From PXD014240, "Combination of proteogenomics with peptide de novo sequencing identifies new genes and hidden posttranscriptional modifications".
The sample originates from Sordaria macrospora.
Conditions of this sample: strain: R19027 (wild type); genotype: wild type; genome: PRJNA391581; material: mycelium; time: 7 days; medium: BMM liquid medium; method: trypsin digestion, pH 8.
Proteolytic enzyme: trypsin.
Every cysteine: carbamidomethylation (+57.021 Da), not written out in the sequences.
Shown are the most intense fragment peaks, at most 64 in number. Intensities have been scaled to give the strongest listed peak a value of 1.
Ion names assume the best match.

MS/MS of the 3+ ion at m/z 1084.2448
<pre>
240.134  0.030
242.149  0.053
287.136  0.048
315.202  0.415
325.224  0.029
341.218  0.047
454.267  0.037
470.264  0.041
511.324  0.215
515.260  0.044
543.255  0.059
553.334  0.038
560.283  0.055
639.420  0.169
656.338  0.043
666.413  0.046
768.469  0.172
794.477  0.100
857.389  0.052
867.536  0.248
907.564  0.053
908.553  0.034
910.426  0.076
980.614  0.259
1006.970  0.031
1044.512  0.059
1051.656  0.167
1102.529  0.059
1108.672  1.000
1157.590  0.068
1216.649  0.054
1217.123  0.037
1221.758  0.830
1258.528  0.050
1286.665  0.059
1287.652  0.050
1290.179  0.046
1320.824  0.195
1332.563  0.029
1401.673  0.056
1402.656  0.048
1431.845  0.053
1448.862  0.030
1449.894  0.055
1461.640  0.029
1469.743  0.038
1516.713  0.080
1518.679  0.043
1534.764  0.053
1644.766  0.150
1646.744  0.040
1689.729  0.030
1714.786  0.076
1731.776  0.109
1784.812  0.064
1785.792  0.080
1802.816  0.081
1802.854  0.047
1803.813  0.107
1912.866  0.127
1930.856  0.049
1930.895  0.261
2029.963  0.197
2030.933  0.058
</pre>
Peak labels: 315.202 y3; 511.324 y5; 639.420 y6; 768.469 y7; 867.536 y8; 980.614 y9; 1051.656 y10; 1108.672 y11; 1221.758 y12; 1320.824 y13; 1448.862 y14; 242.149 b3; 560.283 b6; 1044.512 b10; 1157.590 b11; 1286.665 b12; 1401.673 b13; 1516.713 b14; 1644.766 b15; 1731.776 b16; 1802.816 b17; 1930.895 b18; 2029.963 b19; 1431.845 y14-NH3; 543.255 b6-NH3; 656.338 b7-NH3; 1714.786 b16-NH3; 857.389 b16-H2O^2; 1784.812 b17-H2O; 1785.792 b17-NH3; 1912.866 b18-H2O; 1006.970 b19-NH3^2; 287.136 QSA internal; 325.224 KPV internal; 341.218 QVL internal; 454.267 VEKP internal; 1803.813 b17 13C
Candidate peptides:
- AIGGNFLFSHLEDDQSAQVLGALVEKPVPAK, probability 0.99
Molecular formula: C147H232N38O45
Monoisotopic mass: 3249.7034 Da
Precursor mass error: +2.8 ppm
Intensity explained: 82%
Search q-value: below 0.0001
Protein: cAMP-dependent protein kinase regulatory subunit (SMACR_03233, A0A8S9A2G6)
Location: 123-153
Organism: Sordaria macrospora
Order not shown by the fragments: A1-G3, G4-F6, L7-H10, P27-V28, P29-K31